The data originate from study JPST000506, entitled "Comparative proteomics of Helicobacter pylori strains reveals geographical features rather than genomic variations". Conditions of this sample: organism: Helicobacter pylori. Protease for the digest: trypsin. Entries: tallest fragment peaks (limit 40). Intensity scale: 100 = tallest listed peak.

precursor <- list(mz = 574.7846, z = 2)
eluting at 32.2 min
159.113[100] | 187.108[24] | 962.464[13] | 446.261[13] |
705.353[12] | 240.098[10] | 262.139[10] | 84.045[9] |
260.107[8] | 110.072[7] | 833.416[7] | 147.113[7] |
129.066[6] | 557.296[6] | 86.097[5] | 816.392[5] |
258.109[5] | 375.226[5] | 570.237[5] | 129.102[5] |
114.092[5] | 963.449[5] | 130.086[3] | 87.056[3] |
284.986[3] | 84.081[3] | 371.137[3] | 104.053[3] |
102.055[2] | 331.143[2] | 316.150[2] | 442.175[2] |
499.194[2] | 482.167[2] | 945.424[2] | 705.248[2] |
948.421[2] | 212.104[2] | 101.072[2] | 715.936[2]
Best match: SVEQMQALDK
How sure: 0.99
Mods: none
Calculated mass: 1147.5543 Da
Precursor mass error: +0.3 ppm
Intensity explained: 84%
Protein: Adenylate kinase (adk, P56104)
Species: Helicobacter pylori
Observed mass: 1147.555 Da
Assignments:
- imm E-18, 84.045
- imm K-17, 84.081
- imm L/I, 86.097
- imm Q, 101.072
- imm E, 102.055
- imm M, 104.053
- y1-18, 129.102
- y1-17, 130.086
- y1, 147.113
- a2, 159.113
- b2, 187.108
- int. EQ-18, 240.098
- int. EQ, 258.109
- int. QM, 260.107
- y2, 262.139
- b3, 316.150
- int. MQA, 331.143
- y3, 375.226
- y4, 446.261
- y5-17, 557.296
- y6, 705.353
- y7-17, 816.392
- y7, 833.416
- y8-17, 945.424
- y8, 962.464